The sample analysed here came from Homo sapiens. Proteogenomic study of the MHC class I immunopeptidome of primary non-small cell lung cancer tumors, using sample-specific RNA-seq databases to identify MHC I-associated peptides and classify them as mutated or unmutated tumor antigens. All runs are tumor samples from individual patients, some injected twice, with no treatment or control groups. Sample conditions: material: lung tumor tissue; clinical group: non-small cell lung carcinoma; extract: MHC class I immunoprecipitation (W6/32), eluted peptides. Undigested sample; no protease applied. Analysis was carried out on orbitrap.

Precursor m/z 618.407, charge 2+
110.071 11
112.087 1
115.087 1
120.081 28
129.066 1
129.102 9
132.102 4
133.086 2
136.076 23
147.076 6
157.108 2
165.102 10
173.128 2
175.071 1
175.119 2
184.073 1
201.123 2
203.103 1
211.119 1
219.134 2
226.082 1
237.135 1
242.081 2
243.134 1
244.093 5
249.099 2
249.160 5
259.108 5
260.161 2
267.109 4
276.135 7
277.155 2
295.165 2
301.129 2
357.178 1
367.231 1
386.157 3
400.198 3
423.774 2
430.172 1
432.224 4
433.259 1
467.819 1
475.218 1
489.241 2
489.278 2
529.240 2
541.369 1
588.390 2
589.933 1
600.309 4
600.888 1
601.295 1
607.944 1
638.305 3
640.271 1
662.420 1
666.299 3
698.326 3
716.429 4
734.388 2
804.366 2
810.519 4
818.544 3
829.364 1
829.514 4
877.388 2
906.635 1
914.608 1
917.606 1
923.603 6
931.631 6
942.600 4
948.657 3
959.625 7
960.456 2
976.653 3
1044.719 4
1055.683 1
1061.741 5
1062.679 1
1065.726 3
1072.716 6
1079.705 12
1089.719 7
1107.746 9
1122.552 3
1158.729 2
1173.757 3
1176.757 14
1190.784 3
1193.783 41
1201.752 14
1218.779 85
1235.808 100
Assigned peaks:
y1	147.076
y2	260.161
y7	810.519
y8	923.603
y9	1079.705
b8	976.653
y1-H2O	129.066
y2-NH3	243.134
y9-NH3	1062.679
b5-NH3	662.420
b6-NH3++	367.231
b7-NH3++	423.774
b8-NH3	959.625
b9-NH3	1072.716
a8	948.657
p	1235.808
immonium R-NH3	112.087
Interpretation: RRLPRALLLQ - 90%
Mods: none; Chemical formula: C55H102N20O12; Calculated monoisotopic mass: 1234.7986 Da; Cleavages seen: 5 of 9; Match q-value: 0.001; Taxon: Homo sapiens